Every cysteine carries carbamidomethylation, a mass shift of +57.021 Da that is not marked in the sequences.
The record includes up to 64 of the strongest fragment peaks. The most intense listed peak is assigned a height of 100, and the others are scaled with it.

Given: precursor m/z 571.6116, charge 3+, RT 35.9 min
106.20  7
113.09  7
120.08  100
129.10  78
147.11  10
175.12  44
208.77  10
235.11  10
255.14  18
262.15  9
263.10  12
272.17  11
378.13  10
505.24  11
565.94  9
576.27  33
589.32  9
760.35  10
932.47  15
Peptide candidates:
1. FDDFQKDLKANESR	99%
Calculated mass: 1711.8166 Da
Intensity explained: 61%
Backbone bonds with an ion: 7 of 13
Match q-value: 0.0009
Protein: Spectrin alpha chain, non-erythrocytic 1 (SPTAN1, Q13813)
Position in protein: 1133-1146
Assignments: y(1) at 175.12; y(2) at 262.15; y(4) at 505.24; y(5) at 576.27; y(8) at 932.47; b(2) at 263.10; b(3) at 378.13; a(2) at 235.11; precursor-NH3+++ at 565.94; immonium F at 120.08

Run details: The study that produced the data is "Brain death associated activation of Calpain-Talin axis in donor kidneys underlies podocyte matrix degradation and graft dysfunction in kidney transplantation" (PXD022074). Source organism: Homo sapiens. Conditions of this sample: run type: fraction series; material: kidney cortex biopsy, pooled; fraction: gel slice 04. The digesting enzyme was trypsin. Source instrument: Q Exactive HF.